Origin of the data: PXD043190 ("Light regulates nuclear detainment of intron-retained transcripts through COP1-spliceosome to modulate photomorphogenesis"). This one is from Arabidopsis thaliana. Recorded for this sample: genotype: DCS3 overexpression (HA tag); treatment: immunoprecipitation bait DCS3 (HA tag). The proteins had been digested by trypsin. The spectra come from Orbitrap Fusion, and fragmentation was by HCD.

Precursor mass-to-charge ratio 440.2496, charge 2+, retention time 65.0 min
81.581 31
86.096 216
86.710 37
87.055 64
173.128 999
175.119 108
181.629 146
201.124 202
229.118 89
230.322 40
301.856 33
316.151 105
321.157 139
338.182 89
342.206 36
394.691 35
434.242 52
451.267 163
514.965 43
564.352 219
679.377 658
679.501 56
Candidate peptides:
- SLDLLYR [95%]
Modifications: none
Molecular formula: C40H66N10O12
Share of listed intensity explained: 86%
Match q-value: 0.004
Observed mass: 878.485 Da
Residues whose order the peaks leave open: S1-L2
Ions assigned:
mz,ion
86.096,Imm-L/I
173.128,a2+
175.119,y1+
201.124,b2+
229.118,int(LD)
316.151,b3+
321.157,y2-NH3+
338.182,y2+
342.206,int(LDL)
434.242,y3-NH3+
451.267,y3+
564.352,y4+
679.377,y5+